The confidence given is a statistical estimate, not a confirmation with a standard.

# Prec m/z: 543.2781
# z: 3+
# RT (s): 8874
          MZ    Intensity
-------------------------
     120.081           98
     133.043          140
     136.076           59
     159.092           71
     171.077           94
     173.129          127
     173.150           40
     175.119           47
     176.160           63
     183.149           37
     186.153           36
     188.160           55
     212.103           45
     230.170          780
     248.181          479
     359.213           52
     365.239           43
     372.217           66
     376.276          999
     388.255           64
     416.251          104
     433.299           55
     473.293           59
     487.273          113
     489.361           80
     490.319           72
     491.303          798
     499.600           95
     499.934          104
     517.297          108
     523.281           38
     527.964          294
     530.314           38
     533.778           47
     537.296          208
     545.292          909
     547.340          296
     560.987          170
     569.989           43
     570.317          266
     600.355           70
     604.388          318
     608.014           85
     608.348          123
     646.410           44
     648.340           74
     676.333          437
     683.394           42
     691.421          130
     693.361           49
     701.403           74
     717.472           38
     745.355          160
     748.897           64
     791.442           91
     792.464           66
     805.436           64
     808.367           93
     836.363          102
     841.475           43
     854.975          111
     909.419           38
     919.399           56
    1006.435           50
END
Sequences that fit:
1) (tmt)-WEMC(cam)TSIDK(tmt)	99%
Molecular formula: C65[13C]8H116N14[15N]2O21S2
Theoretical neutral mass: 1626.8151 Da
Precursor mass error: -1.6 ppm
Residues whose order the peaks leave open: none
Fragment matches: imm C(cam) 133.043, imm W 159.092, cleaved tag 230.170, y(1) 376.276, a(1) 388.255, b(1) 416.251, y(2)-H2O 473.293, y(2) 491.303, a(2) 517.297, b(2) 545.292, y(3) 604.388, a(3) 648.340, b(3) 676.333, y(4) 691.421, y(5) 792.464, a(4) 808.367, b(4) 836.363, b(5)-H2O 919.399, b(6)-H2O 1006.435

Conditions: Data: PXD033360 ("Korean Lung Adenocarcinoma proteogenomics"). In terms of species, the sample is from Homo sapiens. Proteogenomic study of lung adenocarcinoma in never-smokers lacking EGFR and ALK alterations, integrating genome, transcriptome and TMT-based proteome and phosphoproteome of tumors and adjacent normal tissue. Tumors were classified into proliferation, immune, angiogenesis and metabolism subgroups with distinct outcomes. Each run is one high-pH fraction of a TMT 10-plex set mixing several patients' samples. The sample: material: lung tissue; clinical group: never-smoker lung adenocarcinoma without EGFR or ALK alteration; extract: tryptic peptides, high-pH reversed-phase fraction, global proteome; fraction: 21. Proteolysis: trypsin. Fragmentation by HCD; spectra measured on Q Exactive.